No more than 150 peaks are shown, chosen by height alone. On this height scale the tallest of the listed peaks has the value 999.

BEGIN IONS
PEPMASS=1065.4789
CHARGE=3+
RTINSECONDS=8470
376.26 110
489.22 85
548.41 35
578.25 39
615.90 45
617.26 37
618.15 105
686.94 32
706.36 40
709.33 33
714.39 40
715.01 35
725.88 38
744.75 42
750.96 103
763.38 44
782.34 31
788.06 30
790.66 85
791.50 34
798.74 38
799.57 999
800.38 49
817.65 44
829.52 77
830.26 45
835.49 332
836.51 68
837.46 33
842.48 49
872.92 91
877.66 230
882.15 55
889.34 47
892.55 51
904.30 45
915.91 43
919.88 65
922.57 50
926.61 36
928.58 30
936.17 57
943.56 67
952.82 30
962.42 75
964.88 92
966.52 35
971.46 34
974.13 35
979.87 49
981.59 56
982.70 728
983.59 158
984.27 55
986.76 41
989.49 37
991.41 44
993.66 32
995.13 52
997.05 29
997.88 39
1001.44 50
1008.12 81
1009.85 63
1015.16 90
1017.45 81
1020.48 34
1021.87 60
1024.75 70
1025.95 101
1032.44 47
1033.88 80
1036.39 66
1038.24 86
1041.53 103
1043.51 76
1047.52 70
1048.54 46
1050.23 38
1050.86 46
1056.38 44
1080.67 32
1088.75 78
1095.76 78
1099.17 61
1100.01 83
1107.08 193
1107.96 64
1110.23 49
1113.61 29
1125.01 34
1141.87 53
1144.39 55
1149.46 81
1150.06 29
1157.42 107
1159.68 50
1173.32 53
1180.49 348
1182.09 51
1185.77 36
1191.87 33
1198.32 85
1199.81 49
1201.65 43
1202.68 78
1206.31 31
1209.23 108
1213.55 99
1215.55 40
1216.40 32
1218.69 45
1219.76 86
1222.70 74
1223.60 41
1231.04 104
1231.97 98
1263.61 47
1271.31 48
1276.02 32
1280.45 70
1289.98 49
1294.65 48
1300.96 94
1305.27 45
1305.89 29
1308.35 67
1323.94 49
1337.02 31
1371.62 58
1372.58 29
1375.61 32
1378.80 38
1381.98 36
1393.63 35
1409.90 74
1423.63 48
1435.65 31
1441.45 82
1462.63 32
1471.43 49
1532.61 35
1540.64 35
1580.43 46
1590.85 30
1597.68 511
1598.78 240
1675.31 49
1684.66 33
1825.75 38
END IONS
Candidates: {"[Acetyl]-MEDSMDMDM[Oxidation]SPLRPQNYLFGC[Carbamidomethyl]ELK[TMT6plex]": 0.70, "[Acetyl]-MEDSMDM[Oxidation]DMSPLRPQNYLFGC[Carbamidomethyl]ELK[TMT6plex]": 0.25}
The peaks do not settle the modification site.
Explained peaks, taking the likeliest candidate: 376.26 = y1, 489.22 = y2, 618.15 = b5-H2O or y3, 750.96 = y10 2+ or b6, 799.57 = b13 2+ or y11 2+, 835.49 = y5, 836.51 = y5 M+1, 877.66 = y12 2+, 882.15 = b7, 964.88 = y22 3+, 982.70 = y14 2+ or y6, 1008.12 = y23 3+, 1017.45 = y15-NH3 2+ or y15-H2O 2+, 1025.95 = y15 2+, 1041.53 = b17-H2O 2+, 1100.01 = y16 2+, 1107.08 = b18 2+, 1144.39 = b9, 1157.42 = y17 2+, 1180.49 = b19 2+, 1209.23 = b20 2+, 1213.55 = y18-H2O 2+, 1441.45 = b12, 1597.68 = y11, 1598.78 = y11 M+1

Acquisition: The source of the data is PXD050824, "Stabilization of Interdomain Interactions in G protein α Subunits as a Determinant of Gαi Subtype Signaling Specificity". Species sampled: Homo sapiens. Protein cleavage by trypsin. Spectra were recorded on Orbitrap Fusion using CID fragmentation. Fragment tolerance: 0.5 m/z.